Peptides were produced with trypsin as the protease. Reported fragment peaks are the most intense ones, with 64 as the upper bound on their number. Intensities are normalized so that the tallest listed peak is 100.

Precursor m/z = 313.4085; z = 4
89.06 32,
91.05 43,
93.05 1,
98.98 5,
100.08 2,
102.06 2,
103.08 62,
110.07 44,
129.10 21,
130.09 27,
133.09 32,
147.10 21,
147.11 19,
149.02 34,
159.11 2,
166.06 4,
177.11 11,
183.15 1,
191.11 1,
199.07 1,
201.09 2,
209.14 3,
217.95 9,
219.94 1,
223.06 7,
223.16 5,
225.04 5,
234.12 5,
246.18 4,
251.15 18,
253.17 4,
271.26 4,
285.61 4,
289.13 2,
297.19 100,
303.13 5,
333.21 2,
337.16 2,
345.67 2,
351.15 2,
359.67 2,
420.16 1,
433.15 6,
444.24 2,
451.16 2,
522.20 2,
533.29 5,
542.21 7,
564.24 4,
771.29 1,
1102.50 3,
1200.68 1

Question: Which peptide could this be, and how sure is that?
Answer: LHQSDHAESVK (0.99)

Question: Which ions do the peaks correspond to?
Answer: immonium E 102.06; immonium H 110.07; y1-H2O+ 129.10; y1-NH3+ 130.09; y1+ 147.11; a2+ 223.16; y2+ 246.18; b2+ 251.15; y3+ 333.21; b6-NH3++ 351.15; b6++ 359.67; y4-H2O+ 444.24; y5+ 533.29; b5-NH3+ 564.24